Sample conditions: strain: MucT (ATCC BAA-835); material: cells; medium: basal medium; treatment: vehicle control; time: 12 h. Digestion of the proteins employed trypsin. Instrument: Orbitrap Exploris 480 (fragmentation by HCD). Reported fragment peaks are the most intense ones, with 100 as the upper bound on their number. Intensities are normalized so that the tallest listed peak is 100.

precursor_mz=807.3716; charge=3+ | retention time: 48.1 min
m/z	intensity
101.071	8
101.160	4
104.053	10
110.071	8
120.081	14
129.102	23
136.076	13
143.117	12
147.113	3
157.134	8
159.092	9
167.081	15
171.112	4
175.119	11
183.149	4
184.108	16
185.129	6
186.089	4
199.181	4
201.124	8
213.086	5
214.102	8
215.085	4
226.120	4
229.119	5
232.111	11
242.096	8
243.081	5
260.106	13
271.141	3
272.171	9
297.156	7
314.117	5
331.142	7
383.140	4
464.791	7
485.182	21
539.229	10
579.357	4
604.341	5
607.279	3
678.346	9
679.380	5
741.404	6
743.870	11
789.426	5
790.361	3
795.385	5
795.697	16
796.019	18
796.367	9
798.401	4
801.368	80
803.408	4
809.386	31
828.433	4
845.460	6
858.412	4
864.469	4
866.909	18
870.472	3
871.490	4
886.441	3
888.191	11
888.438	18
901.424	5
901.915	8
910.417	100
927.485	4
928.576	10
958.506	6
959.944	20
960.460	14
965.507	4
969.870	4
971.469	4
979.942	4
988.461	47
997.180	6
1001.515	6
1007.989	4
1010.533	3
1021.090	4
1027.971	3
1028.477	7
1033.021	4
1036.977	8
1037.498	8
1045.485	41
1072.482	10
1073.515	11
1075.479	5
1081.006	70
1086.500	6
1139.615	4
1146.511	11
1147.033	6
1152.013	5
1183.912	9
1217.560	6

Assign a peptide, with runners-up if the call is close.
QMANGVSDMMSHIFERYFTR
How sure: 0.99

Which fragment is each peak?
175.12 y1
678.35 y10(2+)
743.87 y11(2+)
809.39 y12(2+)
866.91 y13(2+)
910.42 y14(2+)
959.94 y15(2+)
988.46 y16(2+)
1045.49 y17(2+)
1081.01 y18(2+)
1146.51 y19(2+)
260.11 b2
331.14 b3
901.42 y14-H2O(2+)
901.92 y14-NH3(2+)
979.94 y16-NH3(2+)
1036.98 y17-NH3(2+)
1072.48 y18-NH3(2+)
242.10 b2-H2O
243.08 b2-NH3
314.12 b3-NH3
485.18 b5-NH3
101.07 a1
232.11 a2
801.37 prec-H2O(3+)
186.09 int(AN)
271.14 int(NGV)
104.05 immonium M
110.07 immonium H
120.08 immonium F
136.08 immonium Y

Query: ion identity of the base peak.
That's y14(2+) at m/z 910.417, in other words the last 14 residues (SDMMSHIFERYFTR), charge 2+.

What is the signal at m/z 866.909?
The ion y13(2+) gives the peak at m/z 866.909; it corresponds to the last 13 residues (DMMSHIFERYFTR), charge 2+.